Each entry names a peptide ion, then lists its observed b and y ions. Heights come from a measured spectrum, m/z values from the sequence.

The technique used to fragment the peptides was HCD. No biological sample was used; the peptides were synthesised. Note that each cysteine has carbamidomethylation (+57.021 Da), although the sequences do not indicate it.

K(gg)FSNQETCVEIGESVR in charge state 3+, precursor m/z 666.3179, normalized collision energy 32
175.119/10 y1
274.187/3 y2
330.687/2 y6++
360.177/3 b5++
361.219/18 y3
390.214/10 b2
424.698/7 b6++
475.222/5 b7++
477.246/5 b3
490.262/11 y4
547.283/100 y5
555.238/4 b8++
591.289/8 b4
660.367/75 y6
719.347/20 b5
789.410/94 y7
848.390/12 b6
888.479/42 y8
949.437/9 b7
1048.509/29 y9
1109.468/9 b8
1149.557/14 y10
1208.536/3 b9
1278.599/2 y11
1337.579/3 b10

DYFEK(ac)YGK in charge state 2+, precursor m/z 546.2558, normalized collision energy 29
147.113/25 y1
204.134/12 y2
279.098/26 b2
367.198/22 y3
407.211/18 y6++
537.303/40 y4
666.346/45 y5
813.414/100 y6

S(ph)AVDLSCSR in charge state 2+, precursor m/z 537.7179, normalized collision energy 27
175.119/2 y1
239.043/4 b2
262.151/2 y2
338.111/21 b3
418.700/7 y7++
422.182/9 y3
453.138/4 b4
509.214/44 y4
622.298/29 y5
737.325/100 y6
836.393/13 y7
907.430/2 y8

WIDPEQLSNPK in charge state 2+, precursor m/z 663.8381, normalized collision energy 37
147.113/10 y1
244.166/49 y2
300.171/13 b2
358.208/27 y3
415.198/6 b3
445.241/42 y4
456.743/15 y8++
558.325/29 y5
686.383/25 y6
815.426/15 y7
912.479/100 y8
1027.505/47 y9
1140.589/8 y10